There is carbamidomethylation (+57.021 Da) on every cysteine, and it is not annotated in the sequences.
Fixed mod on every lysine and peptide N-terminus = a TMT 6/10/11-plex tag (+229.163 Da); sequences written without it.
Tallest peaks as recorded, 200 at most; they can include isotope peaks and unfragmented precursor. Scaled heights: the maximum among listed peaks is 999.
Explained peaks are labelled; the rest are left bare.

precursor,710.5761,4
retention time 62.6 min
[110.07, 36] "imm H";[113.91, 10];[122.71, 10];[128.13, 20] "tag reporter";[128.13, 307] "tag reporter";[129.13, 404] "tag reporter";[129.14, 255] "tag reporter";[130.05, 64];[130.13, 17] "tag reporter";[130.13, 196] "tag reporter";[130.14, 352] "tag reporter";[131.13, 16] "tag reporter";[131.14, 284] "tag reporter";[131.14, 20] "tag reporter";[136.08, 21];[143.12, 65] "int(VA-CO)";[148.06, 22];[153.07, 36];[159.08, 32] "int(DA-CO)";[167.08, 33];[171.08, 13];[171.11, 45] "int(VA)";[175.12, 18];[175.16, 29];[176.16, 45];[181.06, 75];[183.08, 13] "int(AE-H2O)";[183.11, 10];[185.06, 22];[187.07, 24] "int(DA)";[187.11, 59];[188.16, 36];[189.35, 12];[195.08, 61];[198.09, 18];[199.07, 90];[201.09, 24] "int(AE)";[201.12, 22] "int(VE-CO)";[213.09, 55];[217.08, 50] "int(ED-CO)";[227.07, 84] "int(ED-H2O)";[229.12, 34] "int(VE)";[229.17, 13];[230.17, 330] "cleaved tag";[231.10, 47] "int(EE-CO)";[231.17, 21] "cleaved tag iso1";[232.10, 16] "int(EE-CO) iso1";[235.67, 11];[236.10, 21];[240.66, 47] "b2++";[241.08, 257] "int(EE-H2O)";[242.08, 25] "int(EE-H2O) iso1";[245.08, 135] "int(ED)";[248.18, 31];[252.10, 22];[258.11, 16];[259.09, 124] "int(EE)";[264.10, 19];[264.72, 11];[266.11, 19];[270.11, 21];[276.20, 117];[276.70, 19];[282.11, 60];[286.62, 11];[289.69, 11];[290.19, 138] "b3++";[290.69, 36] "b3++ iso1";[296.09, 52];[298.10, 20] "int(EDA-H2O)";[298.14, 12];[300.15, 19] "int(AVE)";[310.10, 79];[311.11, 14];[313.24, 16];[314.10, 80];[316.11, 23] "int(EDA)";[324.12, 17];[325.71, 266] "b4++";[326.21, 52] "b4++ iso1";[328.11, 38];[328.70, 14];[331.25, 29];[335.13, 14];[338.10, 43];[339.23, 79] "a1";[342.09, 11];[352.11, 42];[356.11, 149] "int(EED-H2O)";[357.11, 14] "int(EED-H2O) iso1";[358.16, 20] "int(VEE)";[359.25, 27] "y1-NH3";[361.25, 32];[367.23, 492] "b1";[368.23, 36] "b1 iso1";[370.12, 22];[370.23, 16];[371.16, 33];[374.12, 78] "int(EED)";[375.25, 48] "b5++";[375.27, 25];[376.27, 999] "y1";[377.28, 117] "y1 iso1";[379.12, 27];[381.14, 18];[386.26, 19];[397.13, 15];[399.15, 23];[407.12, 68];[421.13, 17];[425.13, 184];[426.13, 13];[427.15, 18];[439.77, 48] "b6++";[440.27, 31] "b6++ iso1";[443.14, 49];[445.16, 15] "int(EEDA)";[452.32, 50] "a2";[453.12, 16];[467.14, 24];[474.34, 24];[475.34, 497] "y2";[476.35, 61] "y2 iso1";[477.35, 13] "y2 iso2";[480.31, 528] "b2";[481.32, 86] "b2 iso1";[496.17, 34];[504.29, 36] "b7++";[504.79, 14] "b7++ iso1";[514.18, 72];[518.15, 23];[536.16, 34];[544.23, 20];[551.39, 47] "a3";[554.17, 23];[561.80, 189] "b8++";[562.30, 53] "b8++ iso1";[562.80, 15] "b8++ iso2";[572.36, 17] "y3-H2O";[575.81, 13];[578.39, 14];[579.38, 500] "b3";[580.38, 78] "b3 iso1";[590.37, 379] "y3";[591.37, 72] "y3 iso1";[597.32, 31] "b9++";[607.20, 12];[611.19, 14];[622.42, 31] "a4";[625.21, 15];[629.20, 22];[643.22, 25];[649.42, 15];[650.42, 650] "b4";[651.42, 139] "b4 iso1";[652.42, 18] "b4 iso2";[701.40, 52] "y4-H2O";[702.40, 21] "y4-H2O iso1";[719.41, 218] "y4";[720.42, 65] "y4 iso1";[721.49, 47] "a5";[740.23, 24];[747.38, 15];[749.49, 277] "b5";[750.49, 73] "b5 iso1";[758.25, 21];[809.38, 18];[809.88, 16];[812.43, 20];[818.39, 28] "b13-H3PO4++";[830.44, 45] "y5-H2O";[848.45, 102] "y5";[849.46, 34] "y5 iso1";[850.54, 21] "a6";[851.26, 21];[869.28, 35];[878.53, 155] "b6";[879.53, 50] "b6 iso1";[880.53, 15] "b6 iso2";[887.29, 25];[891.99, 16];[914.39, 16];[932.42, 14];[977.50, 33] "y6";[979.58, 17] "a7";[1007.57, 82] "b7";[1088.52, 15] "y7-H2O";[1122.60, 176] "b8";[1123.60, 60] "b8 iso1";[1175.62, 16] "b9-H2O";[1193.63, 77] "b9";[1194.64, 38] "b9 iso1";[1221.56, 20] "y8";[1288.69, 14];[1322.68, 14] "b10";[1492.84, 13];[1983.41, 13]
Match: HLVAVEEDAES[Phospho]EDEEEEDVK
Confidence: 99%
Close rivals: none close
Theoretical neutral mass: 2838.2738 Da
Share of listed intensity explained: 80%
Bonds covered: 17 of 19
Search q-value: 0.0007
Precursor neutral mass: 2838.275 Da
Order not shown by the fragments: S11-E12, D13-E14

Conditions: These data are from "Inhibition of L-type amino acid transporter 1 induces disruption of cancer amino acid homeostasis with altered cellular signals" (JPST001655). organism=Homo sapiens. Digestion was done with trypsin. MS instrument: Q Exactive.